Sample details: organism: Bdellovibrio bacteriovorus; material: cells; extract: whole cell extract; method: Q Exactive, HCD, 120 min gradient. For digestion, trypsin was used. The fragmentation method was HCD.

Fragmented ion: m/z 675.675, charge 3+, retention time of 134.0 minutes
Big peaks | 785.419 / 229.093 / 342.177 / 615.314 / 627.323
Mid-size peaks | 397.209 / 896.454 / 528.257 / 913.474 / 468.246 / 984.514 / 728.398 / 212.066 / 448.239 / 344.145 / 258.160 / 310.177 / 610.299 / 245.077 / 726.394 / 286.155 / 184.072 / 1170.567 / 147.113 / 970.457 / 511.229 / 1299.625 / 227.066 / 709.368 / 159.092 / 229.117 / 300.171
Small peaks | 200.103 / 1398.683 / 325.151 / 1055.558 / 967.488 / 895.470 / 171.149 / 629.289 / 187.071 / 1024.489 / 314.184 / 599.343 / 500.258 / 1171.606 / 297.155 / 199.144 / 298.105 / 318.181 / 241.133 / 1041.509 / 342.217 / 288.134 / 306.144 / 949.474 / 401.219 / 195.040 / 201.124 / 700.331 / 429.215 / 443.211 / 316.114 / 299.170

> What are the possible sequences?
NNIWVVEDAAQGIFASYK, probability 0.99

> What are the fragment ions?
  147.113 y1
  159.092 imm W
  171.149 int(VV-CO)
  187.071 int(DA)
  199.144 int(VV)
  200.103 int(AQ)
  201.124 int(VE-CO)
  212.066 b2-NH3
  227.066 int(ED-H2O)
  229.093 b2
  229.117 int(VE)
  245.077 int(ED)
  258.160 int(WV-CO)
  286.155 int(WV)
  288.134 int(FAS-H2O)
  298.105 int(EDA-H2O)
  299.170 int(QGI)
  300.171 int(IW)
  306.144 int(FAS)
  310.177 y2
  314.184 a3
  316.114 int(EDA)
  318.181 int(GIF)
  325.151 b3-NH3
  342.177 b3
  344.145 int(VED)
  397.209 y3
  443.211 int(VVED)
  448.239 y8-H2O++
  468.246 y4
  500.258 a4
  511.229 b4-NH3
  528.257 b4
  610.299 b5-NH3
  615.314 y5
  627.323 b5
  709.368 b6-NH3
  726.394 b6
  728.398 y6
  785.419 y7
  895.470 y8-H2O
  896.454 y8-NH3
  913.474 y8
  967.488 y9-NH3
  970.457 b8
  984.514 y9
  1041.509 b9
  1055.558 y10
  1299.625 y12
  1398.683 y13